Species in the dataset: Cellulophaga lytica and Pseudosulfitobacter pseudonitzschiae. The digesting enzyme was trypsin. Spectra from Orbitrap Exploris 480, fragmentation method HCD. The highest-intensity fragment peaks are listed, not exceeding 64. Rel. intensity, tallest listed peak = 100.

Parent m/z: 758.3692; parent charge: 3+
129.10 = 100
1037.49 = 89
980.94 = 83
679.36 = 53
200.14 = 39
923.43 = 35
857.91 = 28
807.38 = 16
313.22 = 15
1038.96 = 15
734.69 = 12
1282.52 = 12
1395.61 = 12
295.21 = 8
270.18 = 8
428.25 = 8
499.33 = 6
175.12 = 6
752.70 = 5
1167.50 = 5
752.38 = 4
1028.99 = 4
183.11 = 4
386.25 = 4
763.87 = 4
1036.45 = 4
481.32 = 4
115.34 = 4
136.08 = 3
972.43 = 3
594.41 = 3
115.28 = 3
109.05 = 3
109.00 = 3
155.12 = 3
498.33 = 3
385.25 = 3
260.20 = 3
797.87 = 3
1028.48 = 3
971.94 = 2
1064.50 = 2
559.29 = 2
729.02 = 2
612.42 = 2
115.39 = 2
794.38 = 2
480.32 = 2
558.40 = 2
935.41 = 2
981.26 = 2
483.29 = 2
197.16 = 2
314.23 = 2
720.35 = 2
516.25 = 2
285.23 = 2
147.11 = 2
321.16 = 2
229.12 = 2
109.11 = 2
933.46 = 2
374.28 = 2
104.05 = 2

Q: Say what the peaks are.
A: 104.05 -> imm. M | 136.08 -> imm. Y | 175.12 -> y1 | 183.11 -> b2-NH3 | 200.14 -> b2 | 229.12 -> int. ID | 285.23 -> a3 | 295.21 -> b3-H2O | 313.22 -> b3 | 321.16 -> y2-NH3 | 428.25 -> b4 | 559.29 -> b5 | 679.36 -> y5 | 720.35 -> y11++ | 734.69 -> y18+++ | 752.70 -> precursor-NH3+++ | 763.87 -> y12++ | 794.38 -> y6 | 797.87 -> b14++ | 807.38 -> y13++ | 857.91 -> y14++ | 923.43 -> y15++ | 933.46 -> y7-NH3 | 971.94 -> y16-H2O++ | 972.43 -> y16-NH3++ | 980.94 -> y16++ | 1028.48 -> y17-H2O++ | 1028.99 -> y17-H2O++ iso1 | 1037.49 -> y17++ | 1064.50 -> y8-NH3

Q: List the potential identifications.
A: {"AKIDMTSSNMLMRDPIMYR": "firm"}